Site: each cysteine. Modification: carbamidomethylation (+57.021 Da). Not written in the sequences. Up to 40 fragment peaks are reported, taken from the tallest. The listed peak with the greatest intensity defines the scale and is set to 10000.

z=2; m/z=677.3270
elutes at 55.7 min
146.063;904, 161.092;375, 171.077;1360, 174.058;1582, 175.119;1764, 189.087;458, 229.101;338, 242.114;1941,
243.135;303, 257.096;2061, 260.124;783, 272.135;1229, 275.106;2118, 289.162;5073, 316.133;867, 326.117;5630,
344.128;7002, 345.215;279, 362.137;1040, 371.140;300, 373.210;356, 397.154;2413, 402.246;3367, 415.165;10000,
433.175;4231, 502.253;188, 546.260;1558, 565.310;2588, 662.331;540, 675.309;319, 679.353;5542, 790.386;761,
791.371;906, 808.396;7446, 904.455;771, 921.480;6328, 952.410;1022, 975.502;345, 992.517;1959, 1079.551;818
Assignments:
* 146.063 = a1
* 161.092 = int TS-CO
* 171.077 = int TS-H2O
* 174.058 = b1
* 175.119 = y1
* 189.087 = int TS
* 242.114 = int TSA-H2O
* 243.135 = int LE
* 257.096 = b2-H2O
* 260.124 = int TSA
* 272.135 = y2-NH3
* 275.106 = b2
* 289.162 = y2
* 344.128 = b3-H2O
* 362.137 = b3
* 373.210 = int TSAL
* 402.246 = y3
* 415.165 = b4-H2O
* 433.175 = b4
* 546.260 = b5
* 565.310 = y4
* 662.331 = y5-NH3
* 675.309 = b6
* 679.353 = y5
* 790.386 = y6-H2O
* 791.371 = y6-NH3
* 808.396 = y6
* 904.455 = y7-NH3
* 921.480 = y7
* 952.410 = b8
* 992.517 = y8
* 1079.551 = y9
Peptide: [Acetyl]-MTSALENYINR [0.99]
Mods: acetylation on the N-terminus
Precursor mass error: -0.0 ppm
Bond coverage: 10 of 10
Source protein: U6 snRNA-associated Sm-like protein LSm8 (LSM8, O95777)
Organism: Homo sapiens
Neutral mass: 1352.639 Da

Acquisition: The sample originates from Homo sapiens. Digestion was done with trypsin. Spectra were acquired by HCD fragmentation.